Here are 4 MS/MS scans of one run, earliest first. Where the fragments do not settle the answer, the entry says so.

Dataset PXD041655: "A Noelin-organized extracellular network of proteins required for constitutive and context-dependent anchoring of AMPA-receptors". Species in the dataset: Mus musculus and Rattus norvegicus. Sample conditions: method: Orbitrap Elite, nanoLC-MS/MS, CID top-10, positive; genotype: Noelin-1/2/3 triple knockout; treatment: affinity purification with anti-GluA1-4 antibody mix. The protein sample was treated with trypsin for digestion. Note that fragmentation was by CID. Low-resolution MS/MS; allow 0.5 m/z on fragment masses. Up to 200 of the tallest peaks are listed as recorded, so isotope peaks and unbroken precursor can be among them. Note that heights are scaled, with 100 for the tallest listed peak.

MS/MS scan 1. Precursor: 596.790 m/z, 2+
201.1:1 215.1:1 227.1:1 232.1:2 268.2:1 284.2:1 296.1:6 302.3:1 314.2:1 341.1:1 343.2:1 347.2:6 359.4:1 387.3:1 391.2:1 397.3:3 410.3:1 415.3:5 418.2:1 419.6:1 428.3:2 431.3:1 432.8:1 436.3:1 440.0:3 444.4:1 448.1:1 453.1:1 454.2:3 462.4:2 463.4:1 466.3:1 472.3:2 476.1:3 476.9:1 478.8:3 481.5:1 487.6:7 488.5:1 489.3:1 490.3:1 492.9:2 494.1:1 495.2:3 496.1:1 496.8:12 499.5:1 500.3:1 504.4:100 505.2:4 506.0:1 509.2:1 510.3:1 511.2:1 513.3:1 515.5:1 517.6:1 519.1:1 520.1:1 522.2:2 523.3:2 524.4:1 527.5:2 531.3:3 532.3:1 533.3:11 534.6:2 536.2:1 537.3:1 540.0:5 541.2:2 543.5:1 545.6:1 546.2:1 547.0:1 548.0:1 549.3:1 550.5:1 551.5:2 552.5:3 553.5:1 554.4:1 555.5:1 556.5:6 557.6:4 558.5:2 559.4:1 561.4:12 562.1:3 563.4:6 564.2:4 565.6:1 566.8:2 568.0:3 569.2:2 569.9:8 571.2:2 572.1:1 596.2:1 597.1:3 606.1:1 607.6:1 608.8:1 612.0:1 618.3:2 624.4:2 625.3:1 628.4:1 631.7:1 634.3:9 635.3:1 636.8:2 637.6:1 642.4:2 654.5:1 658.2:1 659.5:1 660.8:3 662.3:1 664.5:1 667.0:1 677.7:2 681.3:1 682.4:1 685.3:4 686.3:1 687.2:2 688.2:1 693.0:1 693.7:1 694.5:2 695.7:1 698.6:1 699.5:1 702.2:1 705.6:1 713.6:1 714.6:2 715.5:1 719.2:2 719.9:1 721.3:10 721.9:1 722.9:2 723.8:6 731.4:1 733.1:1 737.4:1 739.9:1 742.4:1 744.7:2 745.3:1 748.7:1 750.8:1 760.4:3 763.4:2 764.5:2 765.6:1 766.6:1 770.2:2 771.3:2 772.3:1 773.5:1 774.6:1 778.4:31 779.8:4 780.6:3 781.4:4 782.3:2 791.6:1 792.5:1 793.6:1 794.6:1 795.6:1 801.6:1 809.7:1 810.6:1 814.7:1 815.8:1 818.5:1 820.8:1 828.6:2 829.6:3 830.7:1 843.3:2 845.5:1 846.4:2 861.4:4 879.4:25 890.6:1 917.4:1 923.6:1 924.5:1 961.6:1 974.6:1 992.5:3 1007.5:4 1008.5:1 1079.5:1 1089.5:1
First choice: LSITGSTGEN[+0.9840]GR, 0.98
Peak labels:
ion	m/z
y8	778.4
y9	879.4
y10²⁺	496.8
y5	533.3
y7	721.3
y6	634.3
y3	347.2
b3-H2O	296.1
b4	415.3
y9-H2O	861.4
y4	476.1
y10	992.5
b5-H2O	454.2
b4-H2O	397.3
y8-H2O	760.4
y6 isotope	635.3
y4 isotope	476.9

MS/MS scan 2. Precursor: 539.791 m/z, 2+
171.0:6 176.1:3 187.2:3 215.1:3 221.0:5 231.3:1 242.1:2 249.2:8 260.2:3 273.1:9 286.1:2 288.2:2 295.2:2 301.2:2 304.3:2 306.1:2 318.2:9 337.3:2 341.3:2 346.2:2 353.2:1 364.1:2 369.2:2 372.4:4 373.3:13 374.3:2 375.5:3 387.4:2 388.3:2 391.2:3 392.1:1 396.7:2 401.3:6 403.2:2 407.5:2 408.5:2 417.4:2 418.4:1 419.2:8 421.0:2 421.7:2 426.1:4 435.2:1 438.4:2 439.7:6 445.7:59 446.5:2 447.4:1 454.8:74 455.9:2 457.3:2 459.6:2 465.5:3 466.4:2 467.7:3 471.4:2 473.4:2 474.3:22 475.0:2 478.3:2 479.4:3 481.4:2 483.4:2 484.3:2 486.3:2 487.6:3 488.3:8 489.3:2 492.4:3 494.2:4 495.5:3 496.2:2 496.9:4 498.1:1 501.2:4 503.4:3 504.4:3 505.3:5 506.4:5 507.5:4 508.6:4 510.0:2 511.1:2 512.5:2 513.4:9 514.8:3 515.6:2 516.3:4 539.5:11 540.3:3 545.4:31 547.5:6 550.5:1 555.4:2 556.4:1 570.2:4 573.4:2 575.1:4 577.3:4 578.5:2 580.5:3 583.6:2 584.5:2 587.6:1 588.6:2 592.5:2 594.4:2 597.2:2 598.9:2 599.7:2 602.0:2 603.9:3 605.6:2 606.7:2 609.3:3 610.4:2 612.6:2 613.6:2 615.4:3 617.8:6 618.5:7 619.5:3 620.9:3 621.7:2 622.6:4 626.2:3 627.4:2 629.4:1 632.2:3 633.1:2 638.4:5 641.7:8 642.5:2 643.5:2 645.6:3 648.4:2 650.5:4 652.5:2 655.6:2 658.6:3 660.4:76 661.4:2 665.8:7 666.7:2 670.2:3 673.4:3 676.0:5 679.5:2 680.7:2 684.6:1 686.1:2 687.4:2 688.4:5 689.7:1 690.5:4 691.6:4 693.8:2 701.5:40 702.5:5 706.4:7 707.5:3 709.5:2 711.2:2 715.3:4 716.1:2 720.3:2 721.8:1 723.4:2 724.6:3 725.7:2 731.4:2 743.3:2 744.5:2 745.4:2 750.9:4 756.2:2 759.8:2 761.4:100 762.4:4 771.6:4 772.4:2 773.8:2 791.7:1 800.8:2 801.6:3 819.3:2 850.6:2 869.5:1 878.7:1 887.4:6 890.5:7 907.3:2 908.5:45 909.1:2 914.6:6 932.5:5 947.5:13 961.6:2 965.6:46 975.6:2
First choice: LGFTDGDLLK, 0.99
Peak labels:
ion	m/z
y7	761.4
y6	660.4
y8²⁺	454.8
y8-H2O²⁺	445.7
y9	965.6
y8	908.5
y5	545.4
y9-H2O²⁺	474.3
y3	373.3
y9-H2O	947.5
b3	318.2
y5²⁺	273.1
b4	419.2
y4	488.3
y8-H2O	890.5
b4-H2O	401.3
b2	171.0
b7-H2O	688.4
b9	932.5
b5-H2O	516.3
y7 isotope	762.4
y2	260.2
y3 isotope	374.3
y4 isotope	489.3
y6 isotope	661.4

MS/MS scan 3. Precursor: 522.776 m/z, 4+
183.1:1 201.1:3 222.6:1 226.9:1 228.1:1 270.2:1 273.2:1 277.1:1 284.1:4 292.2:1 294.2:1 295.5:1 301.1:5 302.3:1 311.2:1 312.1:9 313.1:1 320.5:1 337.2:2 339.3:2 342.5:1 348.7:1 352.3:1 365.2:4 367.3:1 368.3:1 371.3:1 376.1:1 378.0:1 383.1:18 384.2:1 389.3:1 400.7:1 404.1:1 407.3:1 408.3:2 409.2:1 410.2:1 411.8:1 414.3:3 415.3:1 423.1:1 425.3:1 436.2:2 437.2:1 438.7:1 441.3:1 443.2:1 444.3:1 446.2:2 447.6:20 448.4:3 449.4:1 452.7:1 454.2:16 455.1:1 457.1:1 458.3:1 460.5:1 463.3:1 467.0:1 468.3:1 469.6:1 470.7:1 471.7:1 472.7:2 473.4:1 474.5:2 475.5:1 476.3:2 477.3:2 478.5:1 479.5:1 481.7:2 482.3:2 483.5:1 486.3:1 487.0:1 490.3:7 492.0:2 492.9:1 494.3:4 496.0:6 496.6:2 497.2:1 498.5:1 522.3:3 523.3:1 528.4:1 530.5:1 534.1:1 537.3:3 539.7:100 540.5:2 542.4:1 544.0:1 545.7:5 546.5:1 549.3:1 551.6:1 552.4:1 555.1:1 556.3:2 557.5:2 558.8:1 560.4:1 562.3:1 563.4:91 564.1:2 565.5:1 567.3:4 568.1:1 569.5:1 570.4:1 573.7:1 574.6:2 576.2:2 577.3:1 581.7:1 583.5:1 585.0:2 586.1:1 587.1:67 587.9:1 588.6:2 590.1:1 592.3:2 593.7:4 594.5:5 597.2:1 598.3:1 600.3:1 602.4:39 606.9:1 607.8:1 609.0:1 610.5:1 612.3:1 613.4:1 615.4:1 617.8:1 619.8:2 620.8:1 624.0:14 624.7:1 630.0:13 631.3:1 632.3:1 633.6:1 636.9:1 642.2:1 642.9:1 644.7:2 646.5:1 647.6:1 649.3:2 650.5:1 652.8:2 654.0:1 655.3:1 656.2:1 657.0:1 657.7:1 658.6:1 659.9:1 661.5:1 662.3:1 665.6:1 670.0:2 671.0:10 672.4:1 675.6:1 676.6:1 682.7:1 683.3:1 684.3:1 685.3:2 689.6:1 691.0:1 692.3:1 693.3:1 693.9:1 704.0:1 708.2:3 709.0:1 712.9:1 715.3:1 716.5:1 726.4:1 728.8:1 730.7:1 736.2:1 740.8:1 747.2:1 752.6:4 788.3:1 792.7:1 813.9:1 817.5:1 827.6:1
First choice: unknown

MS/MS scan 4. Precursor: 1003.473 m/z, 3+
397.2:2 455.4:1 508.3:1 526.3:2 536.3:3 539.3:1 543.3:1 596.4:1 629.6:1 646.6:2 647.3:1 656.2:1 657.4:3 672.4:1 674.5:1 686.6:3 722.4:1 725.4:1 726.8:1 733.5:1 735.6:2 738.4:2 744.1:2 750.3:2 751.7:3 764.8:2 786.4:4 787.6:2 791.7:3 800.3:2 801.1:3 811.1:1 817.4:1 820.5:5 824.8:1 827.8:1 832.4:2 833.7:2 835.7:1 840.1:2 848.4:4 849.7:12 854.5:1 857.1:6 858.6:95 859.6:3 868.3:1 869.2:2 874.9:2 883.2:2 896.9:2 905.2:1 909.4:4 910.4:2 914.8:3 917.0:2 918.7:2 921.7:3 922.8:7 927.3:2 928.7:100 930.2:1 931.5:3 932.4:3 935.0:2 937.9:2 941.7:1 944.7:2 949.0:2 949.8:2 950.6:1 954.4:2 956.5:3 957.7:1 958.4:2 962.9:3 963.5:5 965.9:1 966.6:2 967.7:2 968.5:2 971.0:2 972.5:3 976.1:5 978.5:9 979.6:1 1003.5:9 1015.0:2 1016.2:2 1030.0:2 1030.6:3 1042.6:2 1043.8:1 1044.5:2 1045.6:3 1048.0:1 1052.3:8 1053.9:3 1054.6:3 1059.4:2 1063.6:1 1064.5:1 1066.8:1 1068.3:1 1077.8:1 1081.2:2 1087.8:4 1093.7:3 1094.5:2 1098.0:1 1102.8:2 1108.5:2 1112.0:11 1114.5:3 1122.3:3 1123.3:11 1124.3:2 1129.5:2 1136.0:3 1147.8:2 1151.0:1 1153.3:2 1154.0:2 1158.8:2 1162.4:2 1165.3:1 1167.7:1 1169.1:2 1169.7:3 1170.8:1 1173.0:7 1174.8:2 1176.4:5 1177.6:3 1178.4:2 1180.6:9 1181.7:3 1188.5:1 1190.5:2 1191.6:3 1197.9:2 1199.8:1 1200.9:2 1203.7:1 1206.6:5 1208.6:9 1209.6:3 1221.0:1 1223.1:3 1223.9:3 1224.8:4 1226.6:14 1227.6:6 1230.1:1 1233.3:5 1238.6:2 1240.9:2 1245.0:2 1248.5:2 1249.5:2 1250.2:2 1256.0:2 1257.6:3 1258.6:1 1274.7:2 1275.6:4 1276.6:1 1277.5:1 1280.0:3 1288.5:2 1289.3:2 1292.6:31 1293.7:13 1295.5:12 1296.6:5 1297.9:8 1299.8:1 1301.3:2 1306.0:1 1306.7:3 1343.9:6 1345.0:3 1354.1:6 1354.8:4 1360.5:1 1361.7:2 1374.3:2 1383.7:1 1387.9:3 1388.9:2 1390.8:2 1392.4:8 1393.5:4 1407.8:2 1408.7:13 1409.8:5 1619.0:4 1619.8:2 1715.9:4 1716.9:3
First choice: NGELEQDYKN[+0.9840]TPPILDSDGTYFLYSK, 0.65; or NGELEQDYKNTPPILDSDGTYFLYSK at M+1, 0.05
Peak labels for the first candidate:
ion	m/z
y15²⁺	858.6
y12	1408.7
y11	1295.5
y15-H2O²⁺	849.7
y19²⁺	1112.0
y8	978.5
y10	1180.6
y6	820.5
y12 isotope	1409.8
y11 isotope	1296.6
y23²⁺	1354.8
y14	1619.0
y15	1715.9
b7	786.4
y15 isotope	1716.9
b23²⁺	1306.7
y10 isotope	1181.7
y9	1093.7
y18²⁺	1030.6
b8-H2O	931.5
y5	657.4
y20²⁺	1169.7
b19²⁺	1044.5
y17²⁺	966.6
y9 isotope	1094.5
y14 isotope	1619.8
b7 isotope	787.6
y8 isotope	979.6